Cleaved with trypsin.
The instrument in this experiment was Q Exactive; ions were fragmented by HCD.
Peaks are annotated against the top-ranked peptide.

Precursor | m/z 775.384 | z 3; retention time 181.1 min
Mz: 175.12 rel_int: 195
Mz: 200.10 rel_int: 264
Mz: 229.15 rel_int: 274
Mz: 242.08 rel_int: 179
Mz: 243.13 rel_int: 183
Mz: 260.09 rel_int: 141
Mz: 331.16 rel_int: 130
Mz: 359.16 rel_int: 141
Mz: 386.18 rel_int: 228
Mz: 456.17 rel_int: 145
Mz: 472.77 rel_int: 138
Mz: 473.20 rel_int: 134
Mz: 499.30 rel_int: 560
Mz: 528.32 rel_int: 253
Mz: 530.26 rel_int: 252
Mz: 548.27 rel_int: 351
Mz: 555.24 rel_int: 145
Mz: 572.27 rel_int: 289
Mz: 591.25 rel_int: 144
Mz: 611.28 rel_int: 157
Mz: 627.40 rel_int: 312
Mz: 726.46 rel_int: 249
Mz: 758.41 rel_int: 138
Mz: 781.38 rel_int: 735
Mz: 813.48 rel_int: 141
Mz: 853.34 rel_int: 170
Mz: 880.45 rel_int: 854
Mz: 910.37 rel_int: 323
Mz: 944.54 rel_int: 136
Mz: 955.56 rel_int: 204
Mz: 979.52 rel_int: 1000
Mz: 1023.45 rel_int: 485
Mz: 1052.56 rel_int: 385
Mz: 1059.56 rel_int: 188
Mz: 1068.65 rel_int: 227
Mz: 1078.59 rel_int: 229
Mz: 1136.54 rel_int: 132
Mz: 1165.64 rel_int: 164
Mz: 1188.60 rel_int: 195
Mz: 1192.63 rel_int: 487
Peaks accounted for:
y_1 +R: 175.12
y_4 +PVQ: 499.30
y_5 +K: 627.40
y_10: 1188.60
b_4: 591.25
b_6 +FD: 853.34
b_7 +G: 910.37
b_8 +L: 1023.45
b_9 +L: 1136.54
Candidate: (cam)-RFDDFDGLLDDSMIKPVQR
Probability correct: 20%
Next best: RFDD(cam)FDGLLDDSMIKPVQR, probability 5%; RFD(cam)DFDGLLDDSMIKPVQR, probability 5%
Too few site-determining ions to place the modification firmly.
Precursor neutral mass: 2323.130 Da